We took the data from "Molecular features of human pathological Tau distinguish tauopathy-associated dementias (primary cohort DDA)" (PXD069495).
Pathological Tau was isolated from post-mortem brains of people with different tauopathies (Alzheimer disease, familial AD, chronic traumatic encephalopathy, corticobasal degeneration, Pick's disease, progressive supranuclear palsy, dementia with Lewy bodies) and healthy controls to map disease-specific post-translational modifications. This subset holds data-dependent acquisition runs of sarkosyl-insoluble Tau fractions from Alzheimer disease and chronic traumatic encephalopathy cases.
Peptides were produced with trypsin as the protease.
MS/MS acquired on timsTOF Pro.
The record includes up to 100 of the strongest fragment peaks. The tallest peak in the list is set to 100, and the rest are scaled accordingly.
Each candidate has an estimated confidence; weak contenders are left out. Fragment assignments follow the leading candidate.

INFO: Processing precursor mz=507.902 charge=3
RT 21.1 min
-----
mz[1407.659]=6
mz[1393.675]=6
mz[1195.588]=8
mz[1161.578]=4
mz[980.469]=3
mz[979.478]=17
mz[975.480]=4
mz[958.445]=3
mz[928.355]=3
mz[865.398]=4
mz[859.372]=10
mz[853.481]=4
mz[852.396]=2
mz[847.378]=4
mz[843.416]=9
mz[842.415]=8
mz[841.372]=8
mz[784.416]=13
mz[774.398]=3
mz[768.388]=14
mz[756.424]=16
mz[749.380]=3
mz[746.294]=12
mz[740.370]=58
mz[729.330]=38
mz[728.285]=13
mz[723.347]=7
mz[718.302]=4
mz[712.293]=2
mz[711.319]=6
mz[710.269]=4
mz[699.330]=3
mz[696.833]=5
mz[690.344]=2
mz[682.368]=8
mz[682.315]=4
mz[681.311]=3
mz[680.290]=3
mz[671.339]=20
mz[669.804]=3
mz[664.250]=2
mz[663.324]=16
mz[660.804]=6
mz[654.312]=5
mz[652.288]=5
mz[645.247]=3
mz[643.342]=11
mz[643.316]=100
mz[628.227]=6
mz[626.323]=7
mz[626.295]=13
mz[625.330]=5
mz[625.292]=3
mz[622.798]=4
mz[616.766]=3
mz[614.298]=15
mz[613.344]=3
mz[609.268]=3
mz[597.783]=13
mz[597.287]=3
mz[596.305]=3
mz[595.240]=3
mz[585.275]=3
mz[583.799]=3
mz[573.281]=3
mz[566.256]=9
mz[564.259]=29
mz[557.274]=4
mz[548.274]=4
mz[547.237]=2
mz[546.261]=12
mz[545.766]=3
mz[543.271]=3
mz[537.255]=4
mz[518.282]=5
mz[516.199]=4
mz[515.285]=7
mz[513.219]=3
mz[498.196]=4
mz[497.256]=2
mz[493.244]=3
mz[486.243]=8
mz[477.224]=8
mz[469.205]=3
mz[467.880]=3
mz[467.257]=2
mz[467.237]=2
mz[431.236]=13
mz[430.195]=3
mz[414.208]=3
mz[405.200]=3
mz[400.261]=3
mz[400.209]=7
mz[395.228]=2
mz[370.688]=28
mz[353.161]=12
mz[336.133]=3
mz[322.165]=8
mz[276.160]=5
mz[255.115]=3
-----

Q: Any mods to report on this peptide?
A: Yes, specifically propionamide on C11.

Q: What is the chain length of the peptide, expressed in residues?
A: Length: 12 residues.

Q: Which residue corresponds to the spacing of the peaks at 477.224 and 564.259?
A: With a residue mass of 87.032, serine (S) matches the gap of 87.035.

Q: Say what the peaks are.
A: 477.224 [y3]; 564.259 [y4]; 663.324 [y5]; 696.833 [y11++]; 516.199 [b4]; 645.247 [b5]; 746.294 [b6]; 859.372 [b7]; 430.195 [b7++]; 958.445 [b8]; 547.237 [y4-NH3]; 573.281 [y9-NH3++]; 498.196 [b4-H2O]; 628.227 [b5-NH3]; 728.285 [b6-H2O]; 841.372 [b7-H2O]; 718.302 [a6]

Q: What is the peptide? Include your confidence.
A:
- EDDRETLVSQC[+71.0371]R: secure, 99%

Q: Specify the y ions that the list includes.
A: y3, y4, y5 and y11.

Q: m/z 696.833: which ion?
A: m/z: 696.833 | Ion: y11++ | Description: the last 11 residues (DDRETLVSQCR), charge 2+